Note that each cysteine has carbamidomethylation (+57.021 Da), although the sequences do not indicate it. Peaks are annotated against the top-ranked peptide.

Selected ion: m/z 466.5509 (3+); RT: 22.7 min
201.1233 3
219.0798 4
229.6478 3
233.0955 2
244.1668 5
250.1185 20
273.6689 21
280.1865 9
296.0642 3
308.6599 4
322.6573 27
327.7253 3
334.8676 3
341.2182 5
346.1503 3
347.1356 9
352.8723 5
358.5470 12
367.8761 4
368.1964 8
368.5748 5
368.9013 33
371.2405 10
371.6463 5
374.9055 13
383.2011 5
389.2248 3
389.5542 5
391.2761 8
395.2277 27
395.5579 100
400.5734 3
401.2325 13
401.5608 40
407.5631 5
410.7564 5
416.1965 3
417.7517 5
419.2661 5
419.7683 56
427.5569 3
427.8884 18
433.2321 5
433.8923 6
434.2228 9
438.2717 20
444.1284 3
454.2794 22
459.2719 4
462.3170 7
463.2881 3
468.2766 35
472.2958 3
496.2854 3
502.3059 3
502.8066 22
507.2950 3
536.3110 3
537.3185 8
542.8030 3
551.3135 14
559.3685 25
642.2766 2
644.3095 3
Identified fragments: 391.28 = y3, 327.73 = y5++, 371.24 = y6++, 419.77 = y7++, 368.20 = y9+++, 296.06 = b2, 454.28 = y8-H3PO4++, 502.81 = y9-H3PO4++, 433.89 = precursor-H3PO4+++, 434.22 = precursor-H3PO4+++ 13C
Candidate: QS[Phospho]PS[Phospho]PSTR[Label:13C(6)]PIR[Label:13C(6)]
Estimated confidence: 99%
Mods: phosphorylation on S2, phosphorylation on S4, a heavy SILAC label on R8 and a heavy SILAC label on R11
Molecular formula: C39[13C]12H90N18O23P2
Precursor mass error: +0.3 ppm
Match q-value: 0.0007
Source protein: Serine/arginine repetitive matrix protein 1 (SRRM1, Q8IYB3)

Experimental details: Taxonomy: Homo sapiens. Conditions of this sample: strain: Jurkat (CD22BBz CAR clone) co-incubated with NALM6; material: cells; time: 15 min co-incubation; extract: phosphopeptides (TiO2 and Fe-NTA enrichment); fraction: high pH fraction 5. Proteolysis was carried out with trypsin. Run on Q Exactive HF-X, fragmented with HCD.